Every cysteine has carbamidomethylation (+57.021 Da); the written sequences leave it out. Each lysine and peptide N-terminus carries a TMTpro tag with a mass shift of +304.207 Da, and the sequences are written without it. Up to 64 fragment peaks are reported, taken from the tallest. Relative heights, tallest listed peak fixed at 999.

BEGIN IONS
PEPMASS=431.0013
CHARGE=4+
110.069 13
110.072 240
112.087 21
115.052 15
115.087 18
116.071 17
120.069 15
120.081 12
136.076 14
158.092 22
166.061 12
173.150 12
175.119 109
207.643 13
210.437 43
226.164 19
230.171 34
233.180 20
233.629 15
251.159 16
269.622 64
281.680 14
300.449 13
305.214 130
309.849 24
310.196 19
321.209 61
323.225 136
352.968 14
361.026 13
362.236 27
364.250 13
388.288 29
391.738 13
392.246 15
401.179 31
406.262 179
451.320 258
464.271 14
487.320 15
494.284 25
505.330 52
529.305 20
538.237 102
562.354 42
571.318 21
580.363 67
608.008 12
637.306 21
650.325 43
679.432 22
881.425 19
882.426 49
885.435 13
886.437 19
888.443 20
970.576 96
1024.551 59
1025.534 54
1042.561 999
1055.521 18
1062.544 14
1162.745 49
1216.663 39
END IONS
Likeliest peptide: TVHREDVEK [very strong]
PTMs: only the fixed ones
Elemental formula: C62[13C]14H127N17[15N]4O23
Theoretical neutral mass: 1719.9765 Da
Precursor mass error: -0.2 ppm
Source protein: Xin actin-binding repeat-containing protein 2 (XIRP2, A4UGR9)
Organism: Homo sapiens
Residues the ladder does not order: H3-E5
Assigned peaks:
* 110.072 = immonium H
* 112.087 = immonium R-NH3
* 226.164 = y1++
* 281.680 = y2-H2O++
* 305.214 = intact tag
* 309.849 = b5+++
* 401.179 = int(RED)
* 406.262 = b1
* 451.320 = y1
* 464.271 = b5++
* 487.320 = b2-H2O
* 505.330 = b2
* 538.237 = int(HRED)
* 562.354 = y2-H2O
* 571.318 = b7++
* 580.363 = y2
* 679.432 = y3
* 1024.551 = b6-H2O
* 1025.534 = b6-NH3
* 1042.561 = b6
* 1216.663 = y7

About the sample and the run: Organism: Homo sapiens. Enzyme: trypsin. These spectra were measured on Q Exactive HF-X. Peaks come from MaxQuant's processed lists, in which most multiply charged fragments are given as 1+.